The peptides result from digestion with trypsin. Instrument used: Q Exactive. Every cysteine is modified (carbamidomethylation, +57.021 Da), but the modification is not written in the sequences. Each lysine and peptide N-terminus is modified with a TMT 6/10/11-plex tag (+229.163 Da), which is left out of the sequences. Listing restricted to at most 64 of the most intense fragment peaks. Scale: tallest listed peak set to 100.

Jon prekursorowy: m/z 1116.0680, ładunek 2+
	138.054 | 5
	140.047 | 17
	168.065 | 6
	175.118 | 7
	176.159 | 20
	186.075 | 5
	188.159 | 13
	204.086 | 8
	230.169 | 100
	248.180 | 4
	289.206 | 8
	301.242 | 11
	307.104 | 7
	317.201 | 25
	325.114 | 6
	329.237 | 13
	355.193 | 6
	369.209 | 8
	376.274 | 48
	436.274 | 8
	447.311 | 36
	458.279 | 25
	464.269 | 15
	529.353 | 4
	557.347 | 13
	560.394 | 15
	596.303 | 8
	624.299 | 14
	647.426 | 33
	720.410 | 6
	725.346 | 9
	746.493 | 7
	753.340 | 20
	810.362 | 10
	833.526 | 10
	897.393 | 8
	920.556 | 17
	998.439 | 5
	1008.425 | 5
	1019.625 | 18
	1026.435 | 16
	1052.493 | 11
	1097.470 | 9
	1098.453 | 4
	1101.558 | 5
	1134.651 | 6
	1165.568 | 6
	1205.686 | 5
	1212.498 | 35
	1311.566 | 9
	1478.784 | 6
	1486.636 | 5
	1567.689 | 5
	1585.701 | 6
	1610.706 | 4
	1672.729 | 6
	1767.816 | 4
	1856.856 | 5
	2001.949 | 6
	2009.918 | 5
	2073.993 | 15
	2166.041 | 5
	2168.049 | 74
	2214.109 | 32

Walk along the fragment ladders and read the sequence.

In neutral form, the 2+ precursor at m/z 1116.0680 has a mass of 2230.121 Da.

y ions, from the C-terminus, starting at water plus a proton (19.018):
y1 376.274: +357.256 = K(+229.16)
y2 447.311: +71.037 = A
y3 560.394: +113.083 = L/I
y4 647.426: +87.032 = S
y5 746.493: +99.067 = V
y6 833.526: +87.033 = S
y7 920.556: +87.030 = S
y8 1019.625: +99.069 = V
y9 1134.651: +115.026 = D
y10 1205.686: +71.035 = A
y 1478.784: +273.098 = a gap that fits C(+57.02) + L/I, or S + W (order open)
From the last y ion to the whole peptide (MH+): 752.34 = an open gap

With a proton (1.007) as the starting point, the b ladder from the N-terminus reads:
b1 317.201: +316.194 = S with the terminal +229.16
b2 464.269: +147.068 = F
b3 624.299: +160.030 = C(+57.02)
b4 753.340: +129.041 = E
b5 810.362: +57.022 = G
b6 897.393: +87.031 = S
b7 1026.435: +129.042 = E
b8 1097.470: +71.035 = A
b9 1212.498: +115.028 = D
b10 1311.566: +99.068 = V

Assigned peptide SFCEGSEADVSSVSLAK, theoretical mass 2230.119 Da. The mass differences alone cannot distinguish L from I.

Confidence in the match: very high
Explained peaks:
* 230.169 = intact tag
* 289.206 = a_1
* 317.201 = b_1
* 376.274 = y_1
* 436.274 = a_2
* 447.311 = y_2
* 464.269 = b_2
* 560.394 = y_3
* 596.303 = a_3
* 624.299 = b_3
* 647.426 = y_4
* 725.346 = a_4
* 746.493 = y_5
* 753.340 = b_4
* 810.362 = b_5
* 833.526 = y_6
* 897.393 = b_6
* 920.556 = y_7
* 998.439 = a_7
* 1008.425 = b_7-18
* 1019.625 = y_8
* 1026.435 = b_7
* 1097.470 = b_8
* 1134.651 = y_9
* 1205.686 = y_10
* 1212.498 = b_9
* 1311.566 = b_10
* 1478.784 = y_13